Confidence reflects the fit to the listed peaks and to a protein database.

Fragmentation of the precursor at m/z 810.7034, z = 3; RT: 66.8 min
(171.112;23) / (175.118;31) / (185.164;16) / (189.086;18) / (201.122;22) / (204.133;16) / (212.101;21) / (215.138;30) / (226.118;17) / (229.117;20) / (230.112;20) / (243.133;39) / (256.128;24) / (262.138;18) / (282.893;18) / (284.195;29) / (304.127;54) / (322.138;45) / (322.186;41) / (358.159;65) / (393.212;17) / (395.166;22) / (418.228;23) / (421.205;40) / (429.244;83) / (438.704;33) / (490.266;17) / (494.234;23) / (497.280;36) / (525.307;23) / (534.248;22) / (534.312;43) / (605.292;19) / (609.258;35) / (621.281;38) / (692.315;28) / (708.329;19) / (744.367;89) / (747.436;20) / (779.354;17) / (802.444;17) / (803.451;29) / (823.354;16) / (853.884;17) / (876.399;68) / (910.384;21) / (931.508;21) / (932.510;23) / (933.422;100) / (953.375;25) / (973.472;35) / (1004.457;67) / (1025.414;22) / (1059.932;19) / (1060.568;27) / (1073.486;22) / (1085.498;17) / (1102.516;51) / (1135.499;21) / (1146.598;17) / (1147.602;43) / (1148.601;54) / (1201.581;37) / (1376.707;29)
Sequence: TSFTSVTPASSTQMAGPSASGSGADK - 90%
Chemical formula: C99H160N28O41S
Bonds covered: 11 of 25
Source protein: mRNA m(6)A methyltransferase (METTL3, A0A671UJ45)
Position in protein: 189-214
Precursor neutral mass: 2429.088 Da
Residues the ladder does not order: T1-S2, F3-T7, P8-Q13, G21-A24, D25-K26
Matched peaks: 189.086 b2, 226.118 internal AGP, 230.112 y5-H2O^2+, 256.128 internal PAS, 262.138 y2, 438.704 y10^2+, 534.248 y6, 605.292 b6-H2O, 621.281 y7, 692.315 y8, 779.354 y9, 853.884 y19^2+, 876.399 y10, 933.422 y11, 1004.457 y12, 1135.499 y13

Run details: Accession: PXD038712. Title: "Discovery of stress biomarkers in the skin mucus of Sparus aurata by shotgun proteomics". Sample from Sparus aurata. The sample: material: skin mucus; treatment: hypoxia. Proteins were proteolysed with trypsin. Data were collected on Q Exactive.